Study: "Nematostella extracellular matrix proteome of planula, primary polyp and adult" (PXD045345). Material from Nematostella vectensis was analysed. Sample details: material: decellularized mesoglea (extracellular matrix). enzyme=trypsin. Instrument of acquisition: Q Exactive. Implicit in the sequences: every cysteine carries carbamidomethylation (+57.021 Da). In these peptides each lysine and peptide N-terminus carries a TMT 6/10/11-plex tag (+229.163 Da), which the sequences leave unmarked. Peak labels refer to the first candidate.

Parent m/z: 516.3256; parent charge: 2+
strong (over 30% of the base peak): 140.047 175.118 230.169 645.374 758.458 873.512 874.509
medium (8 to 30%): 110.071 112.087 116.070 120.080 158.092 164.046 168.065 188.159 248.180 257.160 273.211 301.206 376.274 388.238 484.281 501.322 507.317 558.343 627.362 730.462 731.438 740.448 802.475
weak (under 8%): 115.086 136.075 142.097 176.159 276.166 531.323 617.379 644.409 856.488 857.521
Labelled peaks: 175.12: y1; 531.32: y5; 644.41: y6; 731.44: y7; 301.21: b1; 388.24: b2; 501.32: b3; 558.34: b4; 645.37: b5; 758.46: b6; 857.52: b7; 158.09: y1-NH3; 257.16: y2-NH3; 627.36: b5-H2O; 740.45: b6-H2O; 273.21: a1; 617.38: a5; 730.46: a6; 507.32: p-H2O++; 112.09: imm R-NH3; 230.17: whole tag
Proposed peptide: ASLGSLVR
Match confidence: high, 99%
Lower-ranked matches: nothing close
Mods: only the fixed ones
Theoretical neutral mass: 1030.6338 Da
Error: +2.8 ppm
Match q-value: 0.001
Order taken from the database: none